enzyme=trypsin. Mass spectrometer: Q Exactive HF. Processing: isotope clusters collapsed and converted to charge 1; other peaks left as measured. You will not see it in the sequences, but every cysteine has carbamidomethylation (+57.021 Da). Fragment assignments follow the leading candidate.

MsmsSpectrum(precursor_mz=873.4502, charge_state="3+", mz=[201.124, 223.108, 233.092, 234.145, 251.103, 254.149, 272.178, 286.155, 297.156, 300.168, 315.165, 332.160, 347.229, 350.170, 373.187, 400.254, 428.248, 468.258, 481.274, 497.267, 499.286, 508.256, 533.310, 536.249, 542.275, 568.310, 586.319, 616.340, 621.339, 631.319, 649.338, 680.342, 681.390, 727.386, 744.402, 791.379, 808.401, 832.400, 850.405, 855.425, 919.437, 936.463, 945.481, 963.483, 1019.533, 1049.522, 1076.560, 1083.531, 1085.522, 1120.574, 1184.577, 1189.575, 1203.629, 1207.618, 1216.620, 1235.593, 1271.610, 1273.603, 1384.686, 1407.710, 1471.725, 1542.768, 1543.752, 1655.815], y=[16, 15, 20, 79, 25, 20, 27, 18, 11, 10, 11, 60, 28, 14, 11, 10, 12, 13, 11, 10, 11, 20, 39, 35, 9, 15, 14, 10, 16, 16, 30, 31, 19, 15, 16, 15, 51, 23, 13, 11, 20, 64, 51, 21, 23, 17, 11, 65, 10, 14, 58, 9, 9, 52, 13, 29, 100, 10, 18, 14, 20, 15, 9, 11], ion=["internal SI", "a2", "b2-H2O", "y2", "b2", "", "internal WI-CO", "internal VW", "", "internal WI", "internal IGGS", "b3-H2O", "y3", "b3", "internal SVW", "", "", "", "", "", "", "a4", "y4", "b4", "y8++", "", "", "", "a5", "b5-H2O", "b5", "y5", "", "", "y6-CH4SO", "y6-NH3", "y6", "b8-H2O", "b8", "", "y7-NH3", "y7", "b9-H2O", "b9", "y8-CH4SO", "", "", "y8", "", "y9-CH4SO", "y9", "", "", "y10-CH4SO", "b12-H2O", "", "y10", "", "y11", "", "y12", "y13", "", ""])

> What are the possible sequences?
YSVWIGGSILASLSTFQQM(+15.99)WISK
Posterior probability: 99%

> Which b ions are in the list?
b2, b3, b4, b5, b8 and b9.

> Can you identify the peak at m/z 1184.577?
At m/z 1184.577 the ion is y9, which denotes the last 9 residues (TFQQMWISK), charge 1+.

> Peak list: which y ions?
y2, y3, y4, y5, y6, y7, y8, y9, y10, y11, y12 and y13.